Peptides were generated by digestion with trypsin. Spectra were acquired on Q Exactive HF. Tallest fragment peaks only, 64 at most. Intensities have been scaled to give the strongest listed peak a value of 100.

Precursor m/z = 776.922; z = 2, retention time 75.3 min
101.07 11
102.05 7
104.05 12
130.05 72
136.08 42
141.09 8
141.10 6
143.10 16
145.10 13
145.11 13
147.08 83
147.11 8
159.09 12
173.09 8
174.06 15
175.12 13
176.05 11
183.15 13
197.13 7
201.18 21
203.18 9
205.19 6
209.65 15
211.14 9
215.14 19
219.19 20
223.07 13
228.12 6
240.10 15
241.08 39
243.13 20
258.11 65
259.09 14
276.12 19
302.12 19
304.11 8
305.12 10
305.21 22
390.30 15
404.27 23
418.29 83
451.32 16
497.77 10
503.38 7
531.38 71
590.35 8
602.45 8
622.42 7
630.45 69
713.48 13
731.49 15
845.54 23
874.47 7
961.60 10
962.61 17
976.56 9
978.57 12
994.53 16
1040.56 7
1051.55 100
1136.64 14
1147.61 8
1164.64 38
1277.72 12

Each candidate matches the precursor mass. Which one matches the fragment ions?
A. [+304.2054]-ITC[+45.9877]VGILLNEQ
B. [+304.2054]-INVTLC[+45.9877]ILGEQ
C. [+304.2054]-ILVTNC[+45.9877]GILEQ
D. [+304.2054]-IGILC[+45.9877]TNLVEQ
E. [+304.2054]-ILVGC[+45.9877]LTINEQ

Answer: C
How many b and y ions match? 4 for A, 6 for B, 11 for C, 4 for D and 6 for E.

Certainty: firm, 99%
Peak labels:
- 101.07: Q immonium
- 102.05: E immonium
- 130.05: y1-NH3
- 147.08: y1
- 215.14: int(LE-CO)
- 243.13: int(LE)
- 258.11: y2-H2O
- 259.09: y2-NH3
- 276.12: y2
- 305.21: cleaved tag
- 390.30: a1
- 418.29: b1
- 503.38: a2
- 531.38: b2
- 602.45: a3
- 630.45: b3
- 713.48: b4-H2O
- 731.49: b4
- 845.54: b5
- 994.53: b6
- 1051.55: b7
- 1136.64: a8
- 1147.61: b8-NH3
- 1164.64: b8
- 1277.72: b9